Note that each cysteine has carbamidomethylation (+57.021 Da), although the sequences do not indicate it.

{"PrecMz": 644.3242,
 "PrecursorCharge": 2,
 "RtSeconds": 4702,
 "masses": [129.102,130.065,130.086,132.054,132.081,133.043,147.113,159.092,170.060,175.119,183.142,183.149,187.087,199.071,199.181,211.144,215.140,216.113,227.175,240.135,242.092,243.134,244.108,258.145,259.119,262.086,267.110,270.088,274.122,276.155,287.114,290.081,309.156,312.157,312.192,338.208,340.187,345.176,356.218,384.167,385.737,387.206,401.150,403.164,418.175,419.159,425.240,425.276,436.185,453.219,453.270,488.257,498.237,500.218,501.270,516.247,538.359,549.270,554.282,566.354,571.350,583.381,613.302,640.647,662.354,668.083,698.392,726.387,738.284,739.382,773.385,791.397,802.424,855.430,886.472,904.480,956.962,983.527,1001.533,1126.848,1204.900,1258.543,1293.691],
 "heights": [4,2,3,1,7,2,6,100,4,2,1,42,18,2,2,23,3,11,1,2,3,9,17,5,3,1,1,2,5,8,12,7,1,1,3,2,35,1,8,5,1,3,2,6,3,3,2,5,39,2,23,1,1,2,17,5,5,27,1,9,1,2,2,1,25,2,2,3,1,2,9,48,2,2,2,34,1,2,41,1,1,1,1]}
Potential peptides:
1) [+43.0058]-GWPLELICEK - weak
2) [+43.0058]-GWPLELLCEK - weak
Observed mass: 1286.634 Da
Explained peaks for the first candidate:
147.11 → y1
276.16 → y2
436.19 → y3
549.27 → y4
662.35 → y5
791.40 → y6
904.48 → y7
1001.53 → y8
501.27 → y8++
287.11 → b2
384.17 → b3
739.38 → b6
129.10 → y1-H2O
130.09 → y1-NH3
258.15 → y2-H2O
418.18 → y3-H2O
419.16 → y3-NH3
773.39 → y6-H2O
886.47 → y7-H2O
983.53 → y8-H2O
259.12 → a2
183.15 → int. PL-CO
199.18 → int. LI-CO
211.14 → int. PL
215.14 → int. LE-CO
227.18 → int. LI
243.13 → int. LE
262.09 → int. CE-CO
274.12 → int. IC
290.08 → int. CE
338.21 → int. LEL-H2O
340.19 → int. PLE
356.22 → int. LEL
387.21 → int. LIC
403.16 → int. ICE
453.27 → int. PLEL
516.25 → int. ELIC
566.35 → int. PLELI
726.39 → int. PLELIC
133.04 → Imm-C(cam)
159.09 → Imm-W

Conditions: Taxonomy: Homo sapiens. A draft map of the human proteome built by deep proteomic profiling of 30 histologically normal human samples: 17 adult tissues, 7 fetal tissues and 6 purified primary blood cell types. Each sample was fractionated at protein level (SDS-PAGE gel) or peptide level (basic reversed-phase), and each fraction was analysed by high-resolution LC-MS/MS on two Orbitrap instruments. The peptides come from proteins digested with trypsin. Fragmentation method: HCD.